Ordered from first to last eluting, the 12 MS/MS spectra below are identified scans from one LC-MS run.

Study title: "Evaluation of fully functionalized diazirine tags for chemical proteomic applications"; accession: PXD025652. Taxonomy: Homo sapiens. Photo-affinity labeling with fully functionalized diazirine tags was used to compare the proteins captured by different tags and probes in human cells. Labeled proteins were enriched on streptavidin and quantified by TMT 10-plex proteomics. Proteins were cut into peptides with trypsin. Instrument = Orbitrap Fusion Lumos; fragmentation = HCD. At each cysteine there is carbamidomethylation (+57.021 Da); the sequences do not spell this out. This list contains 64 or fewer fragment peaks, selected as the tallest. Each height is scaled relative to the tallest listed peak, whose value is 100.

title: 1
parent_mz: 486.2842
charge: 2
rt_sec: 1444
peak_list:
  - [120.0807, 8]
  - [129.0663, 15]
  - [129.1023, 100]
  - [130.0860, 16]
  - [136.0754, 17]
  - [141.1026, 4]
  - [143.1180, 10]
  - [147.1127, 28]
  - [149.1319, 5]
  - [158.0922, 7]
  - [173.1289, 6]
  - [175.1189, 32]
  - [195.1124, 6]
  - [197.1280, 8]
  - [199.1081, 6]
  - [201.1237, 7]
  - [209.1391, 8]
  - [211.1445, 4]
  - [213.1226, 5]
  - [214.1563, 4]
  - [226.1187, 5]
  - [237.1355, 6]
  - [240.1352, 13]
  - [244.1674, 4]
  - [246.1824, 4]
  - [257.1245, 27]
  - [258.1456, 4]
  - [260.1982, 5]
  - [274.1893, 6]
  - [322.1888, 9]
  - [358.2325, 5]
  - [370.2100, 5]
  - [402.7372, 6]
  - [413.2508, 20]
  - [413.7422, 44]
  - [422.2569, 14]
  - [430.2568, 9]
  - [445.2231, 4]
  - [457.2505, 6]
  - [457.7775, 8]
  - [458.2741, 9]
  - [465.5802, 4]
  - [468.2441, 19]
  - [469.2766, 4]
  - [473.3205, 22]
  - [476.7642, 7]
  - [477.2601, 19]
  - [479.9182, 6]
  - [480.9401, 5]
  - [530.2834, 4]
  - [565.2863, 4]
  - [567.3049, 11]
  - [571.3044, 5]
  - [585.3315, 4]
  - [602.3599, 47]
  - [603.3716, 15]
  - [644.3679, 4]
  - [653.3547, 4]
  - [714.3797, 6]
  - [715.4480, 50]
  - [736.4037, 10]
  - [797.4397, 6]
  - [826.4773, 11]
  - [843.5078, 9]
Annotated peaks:
175.12,y1 +R
274.19,y2 +V
473.32,y4 +AK
602.36,y5 +E
715.45,y6 +L
358.23,y6²⁺
843.51,y7 +Q
422.26,y7²⁺
457.78,y8²⁺ +A
129.07,b2 +GA
257.12,b3 +Q
370.21,b4 +L
158.09,y1-NH3
585.33,y5-NH3
826.48,y7-NH3
413.25,y7-H2O²⁺
413.74,y7-NH3²⁺
Suggested sequence: GAQLEAKVR
Estimated probability: 99%
Monoisotopic mass: 970.5560 Da
Organism: Homo sapiens
Observed mass: 970.554 Da
Cleavage: one end was not made by the enzyme
Residues the ladder does not order: A6-K7

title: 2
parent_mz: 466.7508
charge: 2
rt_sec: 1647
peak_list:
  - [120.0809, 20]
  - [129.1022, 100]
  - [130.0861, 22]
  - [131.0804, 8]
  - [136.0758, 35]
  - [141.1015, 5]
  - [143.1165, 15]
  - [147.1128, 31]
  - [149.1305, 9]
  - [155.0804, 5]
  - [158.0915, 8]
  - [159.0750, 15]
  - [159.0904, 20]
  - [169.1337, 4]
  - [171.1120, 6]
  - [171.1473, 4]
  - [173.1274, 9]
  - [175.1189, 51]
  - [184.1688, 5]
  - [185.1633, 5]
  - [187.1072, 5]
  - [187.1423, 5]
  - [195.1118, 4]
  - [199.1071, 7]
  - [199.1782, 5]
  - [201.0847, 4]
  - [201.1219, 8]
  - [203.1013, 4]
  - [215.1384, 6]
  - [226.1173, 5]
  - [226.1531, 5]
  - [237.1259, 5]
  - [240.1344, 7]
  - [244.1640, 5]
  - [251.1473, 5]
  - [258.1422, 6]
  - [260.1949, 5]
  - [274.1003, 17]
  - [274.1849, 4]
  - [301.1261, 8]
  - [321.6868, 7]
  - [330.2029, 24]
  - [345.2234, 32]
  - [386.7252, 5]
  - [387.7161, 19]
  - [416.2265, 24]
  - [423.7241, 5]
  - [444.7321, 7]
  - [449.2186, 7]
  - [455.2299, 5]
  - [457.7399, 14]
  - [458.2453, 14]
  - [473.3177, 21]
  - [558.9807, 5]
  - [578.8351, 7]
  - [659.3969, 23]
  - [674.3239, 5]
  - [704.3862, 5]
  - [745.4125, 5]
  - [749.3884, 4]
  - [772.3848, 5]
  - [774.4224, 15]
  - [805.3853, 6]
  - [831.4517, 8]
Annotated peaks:
175.12,y1 +R
345.22,y3 +GL
473.32,y4 +K
659.40,y5 +W
330.20,y5²⁺
774.42,y6 +D
387.72,y6²⁺
831.45,y7 +G
416.23,y7²⁺
159.08,b2 +TG
274.10,b3 +D
158.09,y1-NH3
321.69,y5-NH3²⁺
131.08,a2
457.74,parent-H2O²⁺
143.12,internal GL-CO
171.11,internal GL
159.09,immonium W
458.25,parent-H2O²⁺ isotope
Suggested sequence: TGDWKGLR
Estimated probability: 99%
Monoisotopic mass: 931.4876 Da
Organism: Homo sapiens
Observed mass: 931.487 Da
Cleavage: one end was not made by the enzyme
Residues the ladder does not order: G6-L7

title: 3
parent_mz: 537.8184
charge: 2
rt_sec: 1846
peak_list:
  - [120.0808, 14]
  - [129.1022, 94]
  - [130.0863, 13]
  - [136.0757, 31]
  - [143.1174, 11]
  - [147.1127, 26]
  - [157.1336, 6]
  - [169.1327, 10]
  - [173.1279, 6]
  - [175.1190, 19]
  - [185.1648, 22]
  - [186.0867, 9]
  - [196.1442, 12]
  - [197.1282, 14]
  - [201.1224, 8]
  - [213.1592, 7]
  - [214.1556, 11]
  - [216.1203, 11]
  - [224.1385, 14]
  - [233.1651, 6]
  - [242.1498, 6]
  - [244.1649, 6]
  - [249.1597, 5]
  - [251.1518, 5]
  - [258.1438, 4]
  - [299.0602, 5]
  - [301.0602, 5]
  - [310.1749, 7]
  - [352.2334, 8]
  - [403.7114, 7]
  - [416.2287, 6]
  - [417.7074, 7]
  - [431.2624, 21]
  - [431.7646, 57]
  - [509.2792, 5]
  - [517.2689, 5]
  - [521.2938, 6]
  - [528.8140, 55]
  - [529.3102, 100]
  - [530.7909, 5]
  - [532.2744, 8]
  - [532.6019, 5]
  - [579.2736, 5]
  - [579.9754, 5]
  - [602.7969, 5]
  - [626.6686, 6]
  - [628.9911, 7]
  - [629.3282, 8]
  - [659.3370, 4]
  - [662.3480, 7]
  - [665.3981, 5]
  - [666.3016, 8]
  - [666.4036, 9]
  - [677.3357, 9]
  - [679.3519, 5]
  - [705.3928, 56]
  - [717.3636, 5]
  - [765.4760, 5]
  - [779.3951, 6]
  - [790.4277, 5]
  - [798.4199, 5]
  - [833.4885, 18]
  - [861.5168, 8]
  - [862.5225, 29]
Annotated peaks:
147.11,y1 +K
310.17,y2 +Y
705.39,y6
833.49,y7 +K
242.15,b2 +QL
129.10,y1-H2O
130.09,y1-NH3
224.14,b2-H2O
352.23,b3-H2O
214.16,a2
528.81,parent-H2O²⁺
529.31,parent-NH3²⁺
136.08,immonium Y
Suggested sequence: QLKPGLQYK
Estimated probability: 95%
Monoisotopic mass: 1073.6233 Da
Organism: Homo sapiens
Observed mass: 1073.622 Da
Cleavage: one end was not made by the enzyme
Residues the ladder does not order: Q1-L2, P4-Q7

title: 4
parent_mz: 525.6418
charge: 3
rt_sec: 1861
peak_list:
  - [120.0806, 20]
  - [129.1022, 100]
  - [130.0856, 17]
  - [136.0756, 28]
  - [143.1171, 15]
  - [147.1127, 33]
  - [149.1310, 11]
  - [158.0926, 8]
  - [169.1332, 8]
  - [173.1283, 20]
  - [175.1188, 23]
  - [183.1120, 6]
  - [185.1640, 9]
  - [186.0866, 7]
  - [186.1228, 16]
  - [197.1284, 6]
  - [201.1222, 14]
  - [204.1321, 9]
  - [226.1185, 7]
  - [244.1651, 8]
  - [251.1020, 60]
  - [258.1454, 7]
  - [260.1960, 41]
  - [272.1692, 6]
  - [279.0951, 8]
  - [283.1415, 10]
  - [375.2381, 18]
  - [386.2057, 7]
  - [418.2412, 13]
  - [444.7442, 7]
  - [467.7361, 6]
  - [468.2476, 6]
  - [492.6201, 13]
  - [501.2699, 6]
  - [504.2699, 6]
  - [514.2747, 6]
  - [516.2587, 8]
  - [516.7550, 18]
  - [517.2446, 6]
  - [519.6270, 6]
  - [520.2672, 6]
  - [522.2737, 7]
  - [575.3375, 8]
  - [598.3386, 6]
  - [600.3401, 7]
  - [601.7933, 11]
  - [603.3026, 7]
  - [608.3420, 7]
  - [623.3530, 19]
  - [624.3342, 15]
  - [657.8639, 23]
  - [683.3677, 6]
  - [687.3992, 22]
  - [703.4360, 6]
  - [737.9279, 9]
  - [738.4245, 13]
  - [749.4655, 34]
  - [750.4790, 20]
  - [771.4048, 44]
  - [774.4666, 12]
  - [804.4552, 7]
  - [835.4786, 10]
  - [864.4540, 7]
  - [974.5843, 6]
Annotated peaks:
147.11,y1 +K
260.20,y2 +L
575.34,y5 +SID
703.44,y6 +K
774.47,y7 +A
974.58,y9 +TV
623.35,y12²⁺ +DGV
687.40,y13²⁺ +K
737.93,y14²⁺ +T
201.12,b2 +VT
501.27,b5 +KDG
600.34,b6 +V
657.86,b13²⁺
129.10,y1-H2O
130.09,y1-NH3
183.11,b2-H2O
683.37,b7-H2O
173.13,a2
519.63,parent-NH3³⁺
258.15,internal GVT
738.42,y14²⁺ isotope
Suggested sequence: VTKDGVTVAKSIDLK at M+1
Estimated probability: 99%
Monoisotopic mass: 1572.9087 Da
Organism: Homo sapiens
Observed mass: 1573.904 Da (M+1 peak)
Residues the ladder does not order: D4-G5, T7-V8, S11-D13

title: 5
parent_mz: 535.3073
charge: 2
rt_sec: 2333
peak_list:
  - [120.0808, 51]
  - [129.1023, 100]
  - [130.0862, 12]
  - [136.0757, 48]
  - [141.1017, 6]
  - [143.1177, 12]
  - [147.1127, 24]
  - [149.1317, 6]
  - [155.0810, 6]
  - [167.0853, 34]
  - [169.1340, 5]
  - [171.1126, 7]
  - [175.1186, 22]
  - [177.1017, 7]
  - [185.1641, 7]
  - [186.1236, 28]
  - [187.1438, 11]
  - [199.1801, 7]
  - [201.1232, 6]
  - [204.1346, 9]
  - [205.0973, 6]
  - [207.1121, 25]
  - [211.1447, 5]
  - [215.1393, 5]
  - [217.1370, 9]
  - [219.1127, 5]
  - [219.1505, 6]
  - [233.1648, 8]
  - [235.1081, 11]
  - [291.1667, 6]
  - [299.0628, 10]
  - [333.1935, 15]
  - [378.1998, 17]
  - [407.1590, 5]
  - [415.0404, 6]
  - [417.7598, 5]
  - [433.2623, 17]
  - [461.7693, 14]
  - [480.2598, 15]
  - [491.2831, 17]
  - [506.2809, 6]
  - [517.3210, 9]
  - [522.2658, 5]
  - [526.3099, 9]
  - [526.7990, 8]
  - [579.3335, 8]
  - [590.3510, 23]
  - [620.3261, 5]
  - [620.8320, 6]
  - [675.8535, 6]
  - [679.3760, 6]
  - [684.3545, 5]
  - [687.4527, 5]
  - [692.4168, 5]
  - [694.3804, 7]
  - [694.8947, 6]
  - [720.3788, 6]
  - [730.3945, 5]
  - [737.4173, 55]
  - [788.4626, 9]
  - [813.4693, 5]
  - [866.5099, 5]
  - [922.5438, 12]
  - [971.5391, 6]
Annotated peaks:
147.11,y1 +K
204.13,y2 +G
291.17,y3 +S
378.20,y4 +S
491.28,y5 +L
590.35,y6 +V
737.42,y7 +F
433.26,y8²⁺ +K
922.54,y9 +G
461.77,y9²⁺
205.10,b2 +FG
333.19,b3 +K
480.26,b4 +F
579.33,b5 +V
692.42,b6 +L
129.10,y1-H2O
130.09,y1-NH3
186.12,y2-H2O
177.10,a2
526.31,parent-H2O²⁺
526.80,parent-NH3²⁺
201.12,internal LS
120.08,immonium F
Suggested sequence: FGKFVLSSGK
Estimated probability: 99%
Monoisotopic mass: 1068.5968 Da
Organism: Homo sapiens
Observed mass: 1068.600 Da
Cleavage: one end was not made by the enzyme
Residues the ladder does not order: none

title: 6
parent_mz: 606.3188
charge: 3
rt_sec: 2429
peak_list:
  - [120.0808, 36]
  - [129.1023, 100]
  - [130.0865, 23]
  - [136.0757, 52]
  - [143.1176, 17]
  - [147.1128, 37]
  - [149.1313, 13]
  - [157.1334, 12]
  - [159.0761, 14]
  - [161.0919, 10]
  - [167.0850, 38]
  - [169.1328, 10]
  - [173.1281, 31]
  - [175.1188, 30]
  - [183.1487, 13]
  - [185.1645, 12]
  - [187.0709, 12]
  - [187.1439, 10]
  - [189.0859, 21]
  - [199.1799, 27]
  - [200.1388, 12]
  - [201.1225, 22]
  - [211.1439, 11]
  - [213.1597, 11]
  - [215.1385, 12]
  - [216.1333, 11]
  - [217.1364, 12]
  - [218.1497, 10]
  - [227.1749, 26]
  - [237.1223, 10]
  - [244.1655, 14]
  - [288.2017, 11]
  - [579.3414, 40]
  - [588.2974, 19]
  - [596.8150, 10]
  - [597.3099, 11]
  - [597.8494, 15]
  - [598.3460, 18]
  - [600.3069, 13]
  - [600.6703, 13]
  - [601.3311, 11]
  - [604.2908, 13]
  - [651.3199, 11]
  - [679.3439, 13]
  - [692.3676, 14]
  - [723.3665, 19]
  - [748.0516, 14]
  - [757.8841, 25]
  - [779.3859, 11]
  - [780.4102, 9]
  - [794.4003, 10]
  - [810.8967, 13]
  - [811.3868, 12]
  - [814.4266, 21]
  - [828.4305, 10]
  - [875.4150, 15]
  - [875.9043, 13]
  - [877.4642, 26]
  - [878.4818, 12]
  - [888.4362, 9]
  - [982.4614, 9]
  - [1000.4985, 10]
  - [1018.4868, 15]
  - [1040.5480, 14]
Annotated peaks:
147.11,y1 +K
218.15,y2 +A
877.46,y8
1040.55,y9 +Y
692.37,y12²⁺ +SKQ
757.88,y13²⁺ +M
814.43,y14²⁺ +I
189.09,b2 +TS
129.10,y1-H2O
130.09,y1-NH3
200.14,y2-H2O
201.12,y2-NH3
161.09,a2
600.31,parent-NH3³⁺
120.08,immonium F
136.08,immonium Y
Suggested sequence: TSIMSKQYGNEVFLAK at M+1
Estimated probability: 90%
Monoisotopic mass: 1814.9237 Da
Organism: Homo sapiens
Observed mass: 1815.935 Da (M+1 peak)
Residues the ladder does not order: T1-S2, S5-Q7, G9-L14

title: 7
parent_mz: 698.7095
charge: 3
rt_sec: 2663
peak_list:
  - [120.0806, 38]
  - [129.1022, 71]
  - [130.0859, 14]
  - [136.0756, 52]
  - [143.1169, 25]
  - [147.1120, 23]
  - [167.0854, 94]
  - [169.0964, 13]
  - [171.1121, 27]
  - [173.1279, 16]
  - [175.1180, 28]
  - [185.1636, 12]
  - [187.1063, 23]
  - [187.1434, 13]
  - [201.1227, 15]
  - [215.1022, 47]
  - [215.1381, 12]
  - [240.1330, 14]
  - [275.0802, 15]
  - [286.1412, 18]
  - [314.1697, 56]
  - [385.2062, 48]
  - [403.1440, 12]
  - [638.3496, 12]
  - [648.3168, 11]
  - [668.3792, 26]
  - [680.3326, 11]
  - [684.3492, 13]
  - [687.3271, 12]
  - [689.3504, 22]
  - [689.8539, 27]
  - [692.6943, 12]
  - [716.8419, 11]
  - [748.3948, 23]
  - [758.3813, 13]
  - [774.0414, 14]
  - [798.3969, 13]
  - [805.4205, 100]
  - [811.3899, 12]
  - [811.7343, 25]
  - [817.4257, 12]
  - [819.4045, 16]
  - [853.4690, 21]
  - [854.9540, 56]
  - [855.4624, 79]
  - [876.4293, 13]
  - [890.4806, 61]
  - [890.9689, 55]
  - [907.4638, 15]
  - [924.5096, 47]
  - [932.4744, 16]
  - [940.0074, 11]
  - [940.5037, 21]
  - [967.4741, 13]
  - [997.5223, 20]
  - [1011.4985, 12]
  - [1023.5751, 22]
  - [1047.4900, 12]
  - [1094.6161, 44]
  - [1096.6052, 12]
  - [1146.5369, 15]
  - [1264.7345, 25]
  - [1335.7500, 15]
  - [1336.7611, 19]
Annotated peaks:
147.11,y1 +K
638.35,y5
853.47,y7 +SK
924.51,y8 +A
1023.58,y9 +V
1094.62,y10 +A
1264.73,y12 +GI
1335.75,y13 +A
668.38,y13²⁺
748.39,y14²⁺ +C
805.42,y15²⁺ +N
854.95,y16²⁺ +V
890.48,y17²⁺ +A
940.01,y18²⁺ +V
997.52,y19²⁺ +D
215.10,b2 +VD
314.17,b3 +V
385.21,b4 +A
129.10,y1-H2O
130.09,y1-NH3
187.11,a2
692.69,parent-NH3³⁺
143.12,internal VA-CO
171.11,internal VA
275.08,internal NC
286.14,internal DVA
136.08,immonium Y
855.46,y16²⁺ isotope
940.50,y18²⁺ isotope
1336.76,y13 isotope
Suggested sequence: VDVAVNCAGIAVASKTYNLK at M+1
Estimated probability: 99%
Monoisotopic mass: 2092.0987 Da
Organism: Homo sapiens
Observed mass: 2093.107 Da (M+1 peak)
Residues the ladder does not order: G9-I10, S14-K15, T16-L19

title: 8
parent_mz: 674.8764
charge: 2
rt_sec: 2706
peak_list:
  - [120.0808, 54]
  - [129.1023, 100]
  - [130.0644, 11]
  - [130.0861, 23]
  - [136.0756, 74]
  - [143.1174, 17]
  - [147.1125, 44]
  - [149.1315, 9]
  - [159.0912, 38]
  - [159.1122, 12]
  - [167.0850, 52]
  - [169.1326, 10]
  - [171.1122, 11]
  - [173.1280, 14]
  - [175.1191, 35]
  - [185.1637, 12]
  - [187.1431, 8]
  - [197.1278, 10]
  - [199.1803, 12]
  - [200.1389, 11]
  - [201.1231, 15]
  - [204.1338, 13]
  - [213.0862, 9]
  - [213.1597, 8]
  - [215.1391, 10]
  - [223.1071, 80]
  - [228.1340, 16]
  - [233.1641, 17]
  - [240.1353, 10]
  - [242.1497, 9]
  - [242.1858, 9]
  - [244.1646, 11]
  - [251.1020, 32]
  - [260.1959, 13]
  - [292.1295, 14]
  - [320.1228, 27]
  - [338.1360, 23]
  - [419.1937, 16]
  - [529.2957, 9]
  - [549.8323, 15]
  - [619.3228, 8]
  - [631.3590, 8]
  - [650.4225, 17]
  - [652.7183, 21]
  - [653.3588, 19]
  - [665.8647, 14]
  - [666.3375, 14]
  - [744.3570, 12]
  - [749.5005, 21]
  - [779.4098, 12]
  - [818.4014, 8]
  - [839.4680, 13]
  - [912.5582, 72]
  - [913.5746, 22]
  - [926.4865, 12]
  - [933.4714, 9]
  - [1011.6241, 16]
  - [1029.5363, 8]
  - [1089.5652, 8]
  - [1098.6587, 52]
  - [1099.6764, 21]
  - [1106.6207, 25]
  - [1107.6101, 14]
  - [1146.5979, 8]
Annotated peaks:
147.11,y1 +K
260.20,y2 +L
650.42,y5 +YKV
749.50,y6 +V
912.56,y7 +Y
1011.62,y8 +V
1098.66,y9 +S
549.83,y9²⁺
631.36,y10²⁺ +Y
251.10,b2 +SY
338.14,b3 +S
1089.57,b9
129.10,y1-H2O
130.09,y1-NH3
242.19,y2-H2O
320.12,b3-H2O
419.19,b4-H2O
223.11,a2
665.86,parent-H2O²⁺
185.16,internal VL-CO
213.16,internal VL
136.08,immonium Y
Suggested sequence: SYSVYVYKVLK
Estimated probability: 99%
Monoisotopic mass: 1347.7438 Da
Observed mass: 1347.738 Da
Cleavage: one end was not made by the enzyme
Residues the ladder does not order: Y7-V9

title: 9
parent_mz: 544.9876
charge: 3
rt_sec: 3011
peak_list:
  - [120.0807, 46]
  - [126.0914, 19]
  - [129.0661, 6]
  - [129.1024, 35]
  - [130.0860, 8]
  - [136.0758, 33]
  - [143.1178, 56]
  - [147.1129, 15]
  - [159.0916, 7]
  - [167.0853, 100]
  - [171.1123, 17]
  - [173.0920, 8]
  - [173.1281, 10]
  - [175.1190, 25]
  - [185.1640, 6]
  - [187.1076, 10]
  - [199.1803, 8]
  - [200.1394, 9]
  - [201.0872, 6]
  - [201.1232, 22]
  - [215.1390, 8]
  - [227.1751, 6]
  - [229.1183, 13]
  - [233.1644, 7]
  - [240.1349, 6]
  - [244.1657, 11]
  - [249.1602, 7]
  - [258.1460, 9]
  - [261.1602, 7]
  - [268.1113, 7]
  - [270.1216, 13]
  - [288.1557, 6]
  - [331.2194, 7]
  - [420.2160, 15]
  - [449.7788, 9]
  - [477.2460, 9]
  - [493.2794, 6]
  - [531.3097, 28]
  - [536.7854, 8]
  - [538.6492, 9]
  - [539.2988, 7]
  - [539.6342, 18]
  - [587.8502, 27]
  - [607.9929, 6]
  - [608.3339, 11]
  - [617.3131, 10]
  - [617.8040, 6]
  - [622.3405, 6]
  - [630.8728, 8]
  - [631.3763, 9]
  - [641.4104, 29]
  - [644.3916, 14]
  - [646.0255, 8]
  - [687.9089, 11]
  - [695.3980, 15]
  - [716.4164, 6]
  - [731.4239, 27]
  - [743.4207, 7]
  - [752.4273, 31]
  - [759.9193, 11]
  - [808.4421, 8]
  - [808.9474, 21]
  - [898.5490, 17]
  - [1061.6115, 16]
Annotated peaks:
175.12,y1 +R
641.41,y6
898.55,y9 +GSI
449.78,y9²⁺
1061.61,y10 +Y
531.31,y10²⁺
587.85,y11²⁺ +L
644.39,y12²⁺ +L
687.91,y13²⁺ +S
731.42,y14²⁺ +S
171.11,b2 +GL
258.15,b3 +S
240.13,b3-H2O
143.12,a2
538.65,parent-H2O³⁺
288.16,internal LSS
136.08,immonium Y
Suggested sequence: GLSSLLYGSIPKAAVR at M+1
Estimated probability: 99%
Monoisotopic mass: 1630.9406 Da
Organism: Homo sapiens
Observed mass: 1631.941 Da (M+1 peak)
Residues the ladder does not order: G1-L2, G8-I10, P11-V15

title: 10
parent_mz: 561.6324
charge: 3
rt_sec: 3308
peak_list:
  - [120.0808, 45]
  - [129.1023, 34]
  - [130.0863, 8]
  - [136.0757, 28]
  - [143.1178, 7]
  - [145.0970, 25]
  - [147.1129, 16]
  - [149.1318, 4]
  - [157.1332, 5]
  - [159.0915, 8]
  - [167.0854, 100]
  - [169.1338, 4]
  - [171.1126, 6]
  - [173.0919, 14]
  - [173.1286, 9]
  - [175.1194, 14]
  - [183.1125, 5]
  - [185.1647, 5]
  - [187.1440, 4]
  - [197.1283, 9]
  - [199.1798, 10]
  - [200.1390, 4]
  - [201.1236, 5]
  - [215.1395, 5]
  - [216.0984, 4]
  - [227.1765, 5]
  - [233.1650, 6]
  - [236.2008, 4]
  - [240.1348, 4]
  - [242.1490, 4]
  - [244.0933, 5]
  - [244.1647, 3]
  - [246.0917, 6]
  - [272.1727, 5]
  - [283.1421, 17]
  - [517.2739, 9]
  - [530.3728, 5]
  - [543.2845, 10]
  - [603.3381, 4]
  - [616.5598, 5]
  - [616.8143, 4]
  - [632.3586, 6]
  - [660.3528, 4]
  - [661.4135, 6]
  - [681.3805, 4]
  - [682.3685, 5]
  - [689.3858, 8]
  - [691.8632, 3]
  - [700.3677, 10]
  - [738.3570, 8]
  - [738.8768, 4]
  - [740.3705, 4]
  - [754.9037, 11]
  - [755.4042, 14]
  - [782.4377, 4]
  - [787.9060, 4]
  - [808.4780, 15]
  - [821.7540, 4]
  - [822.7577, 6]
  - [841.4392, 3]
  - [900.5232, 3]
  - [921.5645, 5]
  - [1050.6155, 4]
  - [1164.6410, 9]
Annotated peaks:
147.11,y1 +K
530.37,y5
661.41,y6 +M
808.48,y7 +F
921.56,y8 +I
1050.62,y9 +E
1164.64,y10 +N
632.36,y11²⁺ +V
689.39,y12²⁺ +N
754.90,y13²⁺ +M
173.09,b2 +TA
129.10,y1-H2O
130.09,y1-NH3
145.10,a2
120.08,immonium F
755.40,y13²⁺ isotope
Suggested sequence: TAMNVNEIFMAIAKK at M+2
Estimated probability: 99%
Monoisotopic mass: 1679.8739 Da
Organism: Homo sapiens
Observed mass: 1681.875 Da (M+2 peak)
Residues the ladder does not order: T1-A2, A11-K14

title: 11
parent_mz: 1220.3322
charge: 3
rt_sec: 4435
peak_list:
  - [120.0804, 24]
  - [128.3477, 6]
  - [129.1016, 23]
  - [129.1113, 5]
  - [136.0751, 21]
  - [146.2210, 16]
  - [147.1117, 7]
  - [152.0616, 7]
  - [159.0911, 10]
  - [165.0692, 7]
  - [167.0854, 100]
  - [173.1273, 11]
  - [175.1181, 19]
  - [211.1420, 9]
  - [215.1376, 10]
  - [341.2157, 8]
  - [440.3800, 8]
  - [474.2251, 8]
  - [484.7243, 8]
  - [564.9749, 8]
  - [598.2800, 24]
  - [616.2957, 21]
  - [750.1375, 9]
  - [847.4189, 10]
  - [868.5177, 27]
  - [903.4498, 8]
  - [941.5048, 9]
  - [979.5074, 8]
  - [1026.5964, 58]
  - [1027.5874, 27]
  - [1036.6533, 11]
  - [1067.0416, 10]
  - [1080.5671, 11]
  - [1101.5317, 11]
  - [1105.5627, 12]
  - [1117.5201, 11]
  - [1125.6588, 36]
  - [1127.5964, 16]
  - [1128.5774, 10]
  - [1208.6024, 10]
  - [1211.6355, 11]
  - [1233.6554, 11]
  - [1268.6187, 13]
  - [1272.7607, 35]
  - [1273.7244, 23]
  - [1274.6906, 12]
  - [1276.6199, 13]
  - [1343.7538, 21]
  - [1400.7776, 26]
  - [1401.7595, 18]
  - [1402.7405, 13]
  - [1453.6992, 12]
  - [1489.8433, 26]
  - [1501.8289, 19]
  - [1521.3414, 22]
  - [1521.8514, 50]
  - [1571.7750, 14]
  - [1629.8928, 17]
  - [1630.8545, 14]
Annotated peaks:
175.12,y1 +R
868.52,y8
1026.60,y10 +GT
1125.66,y11 +V
1343.75,y13 +AF
1400.78,y14 +G
1501.83,y15 +T
1629.89,y17 +GA
1521.34,y31²⁺
215.14,b2 +LT
616.30,b7
598.28,b7-H2O
341.22,internal AVIG
120.08,immonium F
129.11,immonium R
1521.85,y31²⁺ isotope
Suggested sequence: LTGADGTPPGFLLKAVIGM[+15.9949]TAGATGAFVGTPAEVALIR at M+2
Estimated probability: 85%
Monoisotopic mass: 3655.9648 Da
Organism: Homo sapiens
Observed mass: 3657.975 Da (M+2 peak)
Residues the ladder does not order: L1-T2, G3-T7, P8-A21, G22-A23, A26-F27, G29-T30, P31-I37

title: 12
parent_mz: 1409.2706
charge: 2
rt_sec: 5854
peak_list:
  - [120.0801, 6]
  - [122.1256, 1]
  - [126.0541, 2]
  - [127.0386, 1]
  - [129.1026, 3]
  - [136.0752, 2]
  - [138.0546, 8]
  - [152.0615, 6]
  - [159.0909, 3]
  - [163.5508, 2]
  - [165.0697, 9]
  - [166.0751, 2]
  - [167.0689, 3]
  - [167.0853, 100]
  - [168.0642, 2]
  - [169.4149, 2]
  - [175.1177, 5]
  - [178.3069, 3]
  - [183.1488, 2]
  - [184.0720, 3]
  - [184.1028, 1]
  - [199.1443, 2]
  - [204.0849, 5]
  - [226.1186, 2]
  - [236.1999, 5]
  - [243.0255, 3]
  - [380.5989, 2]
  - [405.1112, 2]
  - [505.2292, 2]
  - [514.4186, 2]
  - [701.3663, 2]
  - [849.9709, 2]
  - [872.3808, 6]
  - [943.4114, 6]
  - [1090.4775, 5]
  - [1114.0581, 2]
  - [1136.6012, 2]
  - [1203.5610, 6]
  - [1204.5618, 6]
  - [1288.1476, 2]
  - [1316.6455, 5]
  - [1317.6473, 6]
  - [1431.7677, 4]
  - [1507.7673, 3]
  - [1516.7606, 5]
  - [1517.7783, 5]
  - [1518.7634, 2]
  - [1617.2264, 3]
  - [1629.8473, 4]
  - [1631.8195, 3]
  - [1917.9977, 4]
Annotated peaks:
175.12,y1 +R
872.38,y7
943.41,y8 +A
1090.48,y9 +F
1203.56,y10 +L
1316.65,y11 +L
1516.76,y13 +SL
1629.85,y14 +L
199.14,b2 +VV
120.08,immonium F
136.08,immonium Y
1204.56,y10 isotope
1317.65,y11 isotope
Suggested sequence: VVGTGTSLALSSLLSLLLFAGMQMYSR at M+2
Estimated probability: 90%
Monoisotopic mass: 2814.5024 Da
Organism: Homo sapiens
Observed mass: 2816.527 Da (M+2 peak)
Residues the ladder does not order: G3-L13, S15-L16, G21-S26